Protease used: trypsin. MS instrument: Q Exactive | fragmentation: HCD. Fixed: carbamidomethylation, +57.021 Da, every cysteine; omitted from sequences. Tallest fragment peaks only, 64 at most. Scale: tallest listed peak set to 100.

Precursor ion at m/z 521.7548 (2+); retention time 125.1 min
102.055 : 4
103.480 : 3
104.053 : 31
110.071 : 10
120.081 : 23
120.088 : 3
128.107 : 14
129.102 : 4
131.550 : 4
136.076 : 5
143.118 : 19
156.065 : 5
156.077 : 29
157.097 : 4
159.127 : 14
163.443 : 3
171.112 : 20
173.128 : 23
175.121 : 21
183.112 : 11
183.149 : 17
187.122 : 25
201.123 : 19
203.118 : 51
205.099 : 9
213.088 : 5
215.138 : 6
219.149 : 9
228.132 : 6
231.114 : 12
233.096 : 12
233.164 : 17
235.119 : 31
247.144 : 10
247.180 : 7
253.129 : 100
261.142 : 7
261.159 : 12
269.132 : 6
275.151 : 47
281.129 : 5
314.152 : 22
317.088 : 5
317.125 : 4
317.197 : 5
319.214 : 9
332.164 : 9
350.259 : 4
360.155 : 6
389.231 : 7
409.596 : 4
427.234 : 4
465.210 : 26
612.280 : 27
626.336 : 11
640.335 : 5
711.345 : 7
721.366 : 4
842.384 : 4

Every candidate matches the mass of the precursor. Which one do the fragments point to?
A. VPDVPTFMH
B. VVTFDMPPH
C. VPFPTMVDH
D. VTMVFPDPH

D, peptide VTMVFPDPH. Matched b and y ion counts: 1 for A, 2 for B, 1 for C and 8 for D.

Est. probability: 99%
Fragment ions:
- 156.077: y1
- 253.129: y2
- 465.210: y4
- 612.280: y5
- 711.345: y6
- 842.384: y7
- 201.123: b2
- 332.164: b3
- 235.119: y2-18
- 183.112: b2-18
- 314.152: b3-18
- 173.128: a2
- 205.099: TM-28 internal
- 213.088: PD internal
- 219.149: VF-28 internal
- 231.114: MV internal
- 233.096: TM internal
- 247.144: VF internal
- 360.155: FPD internal
- 104.053: immonium M
- 110.071: immonium H
- 120.081: immonium F